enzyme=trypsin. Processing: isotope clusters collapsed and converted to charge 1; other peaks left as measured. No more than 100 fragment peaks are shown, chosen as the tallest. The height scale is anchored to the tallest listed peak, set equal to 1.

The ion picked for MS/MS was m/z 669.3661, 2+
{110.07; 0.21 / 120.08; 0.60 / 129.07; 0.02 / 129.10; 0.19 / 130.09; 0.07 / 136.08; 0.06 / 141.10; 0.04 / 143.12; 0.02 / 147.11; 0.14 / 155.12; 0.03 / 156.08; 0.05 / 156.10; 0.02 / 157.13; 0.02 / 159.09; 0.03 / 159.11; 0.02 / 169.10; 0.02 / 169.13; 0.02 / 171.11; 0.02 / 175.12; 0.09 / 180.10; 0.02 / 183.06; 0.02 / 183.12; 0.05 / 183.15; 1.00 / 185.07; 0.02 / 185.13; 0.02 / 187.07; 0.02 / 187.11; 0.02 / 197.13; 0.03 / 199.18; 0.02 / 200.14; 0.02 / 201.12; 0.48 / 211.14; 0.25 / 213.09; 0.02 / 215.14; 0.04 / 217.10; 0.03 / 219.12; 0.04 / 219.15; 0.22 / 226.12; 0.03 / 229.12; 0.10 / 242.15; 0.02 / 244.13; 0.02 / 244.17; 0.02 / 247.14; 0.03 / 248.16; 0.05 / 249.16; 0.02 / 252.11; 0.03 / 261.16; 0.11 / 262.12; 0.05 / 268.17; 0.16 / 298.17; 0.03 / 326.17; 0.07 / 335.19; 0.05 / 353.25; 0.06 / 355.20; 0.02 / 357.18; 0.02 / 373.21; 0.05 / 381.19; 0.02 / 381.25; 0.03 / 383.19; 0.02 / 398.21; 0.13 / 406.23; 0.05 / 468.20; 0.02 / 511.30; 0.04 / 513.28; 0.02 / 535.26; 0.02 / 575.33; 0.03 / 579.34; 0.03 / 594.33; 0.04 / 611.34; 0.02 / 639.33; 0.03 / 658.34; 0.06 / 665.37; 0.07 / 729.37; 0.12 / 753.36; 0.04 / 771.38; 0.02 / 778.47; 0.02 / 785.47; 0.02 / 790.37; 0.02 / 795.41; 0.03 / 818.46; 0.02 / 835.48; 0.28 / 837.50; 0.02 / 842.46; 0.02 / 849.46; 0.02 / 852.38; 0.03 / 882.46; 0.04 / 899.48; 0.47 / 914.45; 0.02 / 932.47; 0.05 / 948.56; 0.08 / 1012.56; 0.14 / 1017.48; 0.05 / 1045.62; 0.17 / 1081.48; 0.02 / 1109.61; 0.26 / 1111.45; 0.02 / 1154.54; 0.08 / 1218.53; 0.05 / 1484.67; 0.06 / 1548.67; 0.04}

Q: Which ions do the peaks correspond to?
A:
a2 201.12
y8 899.48
y8-CH4SO 835.48
y10 1109.61
imm H 110.07
y1-H2O 129.10
y10-CH4SO 1045.62
int PIG 268.17
y9 1012.56
y1 147.11
y3 398.21
y6 729.37
y2 261.16
b2 229.12
y9-CH4SO 948.56
y6-CH4SO 665.37
y1-NH3 130.09
b3 326.17
y5 658.34
y4 511.30
y5-CH4SO 594.33
int IPIG 381.25
a3 298.17
y3-NH3 381.19
y7 842.46
int GLA 242.15
y2-NH3 244.13

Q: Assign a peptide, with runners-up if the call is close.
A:
  DIPIGLAM[Oxidation]LHNK, probability 99%

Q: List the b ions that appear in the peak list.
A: b2 and b3.

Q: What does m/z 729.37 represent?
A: The peak at m/z 729.37 is y6: the last 6 residues (AMLHNK), charge 1+.

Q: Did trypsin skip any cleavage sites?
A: No missed cleavages.

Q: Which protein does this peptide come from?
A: Leucine-rich PPR motif-containing protein, mitochondrial (LOC118271969, A0A9R0EXM1, Spodoptera frugiperda), residues 1039 to 1050; it is shared, with other genes numbering 2.